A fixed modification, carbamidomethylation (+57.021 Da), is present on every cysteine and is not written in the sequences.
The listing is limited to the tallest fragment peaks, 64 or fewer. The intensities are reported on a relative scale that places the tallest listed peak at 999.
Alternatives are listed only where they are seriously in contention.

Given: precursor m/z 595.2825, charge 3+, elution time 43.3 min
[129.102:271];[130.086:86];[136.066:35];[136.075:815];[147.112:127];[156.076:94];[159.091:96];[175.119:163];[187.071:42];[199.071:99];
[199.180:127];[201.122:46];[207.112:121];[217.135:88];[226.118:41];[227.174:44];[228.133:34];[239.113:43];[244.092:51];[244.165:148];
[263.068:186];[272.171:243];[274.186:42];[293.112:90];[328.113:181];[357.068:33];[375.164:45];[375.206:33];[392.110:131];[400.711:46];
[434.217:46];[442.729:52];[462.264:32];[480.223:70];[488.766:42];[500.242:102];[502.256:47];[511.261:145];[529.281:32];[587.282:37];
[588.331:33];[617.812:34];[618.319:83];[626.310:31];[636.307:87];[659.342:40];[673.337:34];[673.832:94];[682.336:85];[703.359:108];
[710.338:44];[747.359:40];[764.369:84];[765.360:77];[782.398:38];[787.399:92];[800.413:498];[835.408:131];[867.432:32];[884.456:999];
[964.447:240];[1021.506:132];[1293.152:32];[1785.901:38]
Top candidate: EGAYENVHPQENQIR
Estimated confidence: 99%
Other candidates: n/a
Calculated mass: 1782.8285 Da; Bonds covered: 8 of 14; Organism: Mytilus edulis; Observed mass: 1782.826 Da
Annotation:
[129.102:271] <none>;[130.086:86] <none>;[136.066:35] <none>;[136.075:815] <imm(Y)>;[147.112:127] <none>;[156.076:94] <none>;[159.091:96] <none>;[175.119:163] <y1>;[187.071:42] <b2>;[199.071:99] <none>;
[199.180:127] <none>;[201.122:46] <none>;[207.112:121] <none>;[217.135:88] <none>;[226.118:41] <none>;[227.174:44] <none>;[228.133:34] <none>;[239.113:43] <none>;[244.092:51] <none>;[244.165:148] <none>;
[263.068:186] <none>;[272.171:243] <none>;[274.186:42] <none>;[293.112:90] <none>;[328.113:181] <none>;[357.068:33] <none>;[375.164:45] <none>;[375.206:33] <none>;[392.110:131] <none>;[400.711:46] <none>;
[434.217:46] <y7-NH3 2+>;[442.729:52] <y7 2+>;[462.264:32] <none>;[480.223:70] <none>;[488.766:42] <none>;[500.242:102] <none>;[502.256:47] <y8-H2O 2+>;[511.261:145] <y8 2+>;[529.281:32] <none>;[587.282:37] <none>;
[588.331:33] <none>;[617.812:34] <y10 2+>;[618.319:83] <none>;[626.310:31] <none>;[636.307:87] <none>;[659.342:40] <y5>;[673.337:34] <y11-H2O 2+>;[673.832:94] <y11-NH3 2+>;[682.336:85] <y11 2+>;[703.359:108] <none>;
[710.338:44] <PQENQI internal>;[747.359:40] <none>;[764.369:84] <none>;[765.360:77] <none>;[782.398:38] <none>;[787.399:92] <y6>;[800.413:498] <none>;[835.408:131] <none>;[867.432:32] <y7-NH3>;[884.456:999] <y7>;
[964.447:240] <none>;[1021.506:132] <y8>;[1293.152:32] <none>;[1785.901:38] <none>

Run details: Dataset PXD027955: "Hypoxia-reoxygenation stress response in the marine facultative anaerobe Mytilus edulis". Material from Mytilus edulis was analysed. Experimental condition: material: digestive gland mitochondria; extract: phosphoprotein enrichment; treatment: hypoxia-reoxygenation (10 min anoxia, 15 min reoxygenation). Enzyme: trypsin. Analysis was carried out on Q Exactive.